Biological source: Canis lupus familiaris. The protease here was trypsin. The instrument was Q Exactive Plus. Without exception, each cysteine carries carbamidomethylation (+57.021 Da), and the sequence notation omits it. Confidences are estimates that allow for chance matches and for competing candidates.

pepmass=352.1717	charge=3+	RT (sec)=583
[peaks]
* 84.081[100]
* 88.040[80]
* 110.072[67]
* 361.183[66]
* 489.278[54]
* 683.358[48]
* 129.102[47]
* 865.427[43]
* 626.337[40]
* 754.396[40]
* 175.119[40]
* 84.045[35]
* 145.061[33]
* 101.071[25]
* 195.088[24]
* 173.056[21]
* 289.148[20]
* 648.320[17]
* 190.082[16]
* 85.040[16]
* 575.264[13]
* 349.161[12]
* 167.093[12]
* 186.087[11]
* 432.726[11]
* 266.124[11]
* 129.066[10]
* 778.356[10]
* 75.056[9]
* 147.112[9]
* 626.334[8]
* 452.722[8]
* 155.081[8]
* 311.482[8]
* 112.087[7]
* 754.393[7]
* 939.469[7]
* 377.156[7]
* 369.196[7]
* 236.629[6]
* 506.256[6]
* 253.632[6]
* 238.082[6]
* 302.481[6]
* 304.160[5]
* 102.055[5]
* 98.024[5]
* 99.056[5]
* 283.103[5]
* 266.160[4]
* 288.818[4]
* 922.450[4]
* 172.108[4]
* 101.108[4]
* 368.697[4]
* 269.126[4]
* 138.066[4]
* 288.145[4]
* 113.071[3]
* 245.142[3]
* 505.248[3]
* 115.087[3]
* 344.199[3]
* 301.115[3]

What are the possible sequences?
DGQAGHKGER
Conf.: 99%

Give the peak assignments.
84.05: immonium E-18
84.08: immonium K-17
88.04: a1
101.07: immonium Q
101.11: immonium K
102.06: immonium E
110.07: immonium H
112.09: immonium R-17
129.07: int(AG)
145.06: a2
167.09: int(GH-28)
173.06: b2
175.12: y1
186.09: int(GQ)
195.09: int(GH)
236.63: y4-17(2+)
245.14: y4(2+)
266.12: int(AGH)
266.16: int(HK)
283.10: b3-18
301.12: b3
304.16: y2
361.18: y3
368.70: y7-18(2+)
432.73: y8-18(2+)
489.28: y4
626.34: y5
683.36: y6
754.40: y7
865.43: y8-17
922.45: y9-17
939.47: y9

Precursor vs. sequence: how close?
Calc. m/z 352.1723, error -1.8 ppm.